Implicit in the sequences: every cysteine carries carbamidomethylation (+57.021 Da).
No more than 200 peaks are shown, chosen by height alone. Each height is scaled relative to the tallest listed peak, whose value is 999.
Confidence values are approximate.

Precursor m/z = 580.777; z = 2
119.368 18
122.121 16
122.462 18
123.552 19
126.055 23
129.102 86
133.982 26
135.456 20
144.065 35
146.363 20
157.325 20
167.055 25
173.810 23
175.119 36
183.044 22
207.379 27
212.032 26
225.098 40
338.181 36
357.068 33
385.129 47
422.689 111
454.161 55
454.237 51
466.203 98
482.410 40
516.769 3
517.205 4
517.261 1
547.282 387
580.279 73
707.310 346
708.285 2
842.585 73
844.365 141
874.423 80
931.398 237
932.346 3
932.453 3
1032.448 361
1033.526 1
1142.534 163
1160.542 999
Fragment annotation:
precursor 1160.542
y5 547.282
y9 1032.448
y6 707.310
y8 931.398
y7 844.365
y7^2 422.689
y8^2 466.203
b4 454.237
SHC internal 385.129
SH internal 225.098
y1 175.119
Best candidate: KTSHCPSTSR (prob. 99%)
Monoisotopic mass: 1159.5404 Da | Intensity explained: 74% | Bonds covered: 6 of 9 | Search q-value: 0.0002 | Order taken from the database: P6-S9

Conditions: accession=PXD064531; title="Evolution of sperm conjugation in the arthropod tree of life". Recorded for this sample: organism: Cuerna striata; material: spermatostyles (pooled from several males); extract: SDS-PAGE gel slice, in-gel tryptic digest; fraction: gel slice 2. Proteolysis was carried out with trypsin. Instrument for these spectra: Orbitrap Fusion Lumos.